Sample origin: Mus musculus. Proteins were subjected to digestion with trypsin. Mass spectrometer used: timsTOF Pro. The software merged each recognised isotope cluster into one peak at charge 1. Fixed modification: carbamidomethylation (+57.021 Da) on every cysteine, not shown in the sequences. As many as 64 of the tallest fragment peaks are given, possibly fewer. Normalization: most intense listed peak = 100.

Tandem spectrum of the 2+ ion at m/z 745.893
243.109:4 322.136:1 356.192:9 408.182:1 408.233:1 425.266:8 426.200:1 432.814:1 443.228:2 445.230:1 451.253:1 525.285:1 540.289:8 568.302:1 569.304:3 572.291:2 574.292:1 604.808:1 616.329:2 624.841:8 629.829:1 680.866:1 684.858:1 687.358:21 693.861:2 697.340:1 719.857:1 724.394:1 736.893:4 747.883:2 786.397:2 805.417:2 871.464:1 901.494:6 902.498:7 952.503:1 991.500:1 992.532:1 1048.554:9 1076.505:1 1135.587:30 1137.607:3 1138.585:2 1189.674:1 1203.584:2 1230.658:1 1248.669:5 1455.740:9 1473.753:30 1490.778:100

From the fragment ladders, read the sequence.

The precursor is at m/z 745.893, its charge is 2+, and its neutral mass is 1489.771 Da.

y series, reading in from the C-terminus, initial value water plus a proton (19.018):
y? 425.266: +406.248 = unidentified residues
y? 540.289: +115.023 = D
y? 687.358: +147.069 = F
y? 901.494: +214.136 = a gap that may be L/I + T (this step gives no order)
y? 1048.554: +147.060 = F
y? 1135.587: +87.033 = S
y? 1248.669: +113.082 = L/I
Subtracting the last y ion from MH+: 242.11 = a gap that may be E + L/I, or N + Q (this step gives no order)

Stepping through the b ions from the N-terminus, beginning from a proton (1.007):
b2 243.109: +242.102 = a gap that may be N + Q (this step gives no order)
b3 356.192: +113.083 = L/I
b4 443.228: +87.036 = S
b? 1203.584: +760.356 = unidentified residues
The last b ion falls 269.18 short of MH+ minus water, which corresponds to a gap that may be L/I + R (this step gives no order)

b 1203.584 plus y 425.266 differs from the neutral mass plus two protons by 137.06 = H

Partial sequence: {242.102}LSF{214.136}FDH{269.18}. Mass does not tell L from I, so L stands for either.

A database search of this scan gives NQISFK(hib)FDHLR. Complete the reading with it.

242.102: NQ, 242.102 by calculation
214.136: K(hib), 214.132 by calculation
269.18: LR, 269.185 by calculation
Peptide mass: 1489.768 Da (calculated).

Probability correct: 90%
Fragment ions: y3 425.266 | y4 540.289 | y5 687.358 | y6 901.494 | y6^2 451.253 | y7 1048.554 | y8 1135.587 | y8^2 568.302 | y9 1248.669 | y9^2 624.841 | b2 243.109 | b3 356.192 | b4 443.228 | b9 1203.584 | y3-NH3 408.233 | y9-H2O 1230.658 | y9-NH3^2 616.329 | b4-NH3 426.200 | b5-H2O 572.291 | prec-H2O^2 736.893 | prec 1490.778